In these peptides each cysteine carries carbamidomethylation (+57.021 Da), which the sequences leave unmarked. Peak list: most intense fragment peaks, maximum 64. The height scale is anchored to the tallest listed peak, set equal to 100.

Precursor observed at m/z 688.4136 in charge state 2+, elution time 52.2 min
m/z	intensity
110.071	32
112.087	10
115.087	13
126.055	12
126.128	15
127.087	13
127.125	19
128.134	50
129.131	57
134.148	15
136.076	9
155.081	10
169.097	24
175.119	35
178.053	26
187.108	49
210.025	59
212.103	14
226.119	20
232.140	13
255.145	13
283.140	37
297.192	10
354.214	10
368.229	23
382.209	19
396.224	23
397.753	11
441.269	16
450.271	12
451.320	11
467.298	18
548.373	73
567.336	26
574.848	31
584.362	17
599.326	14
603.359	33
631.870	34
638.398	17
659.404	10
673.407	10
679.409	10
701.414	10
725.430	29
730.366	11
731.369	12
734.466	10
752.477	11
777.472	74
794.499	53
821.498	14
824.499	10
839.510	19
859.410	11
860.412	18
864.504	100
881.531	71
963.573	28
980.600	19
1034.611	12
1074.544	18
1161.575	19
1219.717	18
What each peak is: imm. R-NH3 (112.087) | y1 (175.119) | int. GGP (212.103) | int. GPA (226.119) | y2 (232.140) | int. GGPA (283.140) | a5 (368.229) | b5 (396.224) | y7^2 (397.753) | y8^2 (441.269) | y5-NH3 (567.336) | y11^2 (574.848) | y5 (584.362) | y12^2 (603.359) | y13^2 (631.870) | prec-H2O^2 (679.409) | y7-NH3 (777.472) | y7 (794.499) | y8-NH3 (864.504) | y8 (881.531) | y9-NH3 (963.573) | y9 (980.600) | y10-NH3 (1034.611)
Candidate sequences:
1) LGGPAVSPLPVRGR, 99%
Calculated mass: 1374.8096 Da; Bonds covered: 9 of 13; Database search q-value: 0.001; Protein match: Sodium-dependent phosphate transport protein 2A (Slc34a1, Q60825); Residues: 8-21; Neutral mass: 1374.813 Da

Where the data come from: The study covers Acyrthosiphon pisum and Mus musculus. The study introduces SDC-ACE, an enrichment method for S-palmitoylated peptides based on their co-precipitation with sodium deoxycholate under acidic conditions. It is applied to mouse brain, to six mouse tissues compared by TMTpro labelling, and to brains of diabetic db/db mice versus wild type. Conditions of this sample: material: tissue membrane protein fraction (pooled TMT mix of six tissues); tmt channels: kidney, heart, brain, liver, brown adipose tissue, white adipose tissue (2 replicates each), tissue mixture; extract: SDC-ACE enriched de-palmitoylated peptides; method: TMTpro labelling, high pH RP fractionation, Orbitrap Exploris 480, HCD; fraction: high pH fraction 02. Peptides were generated by digestion with trypsin. The spectra were recorded with HCD fragmentation.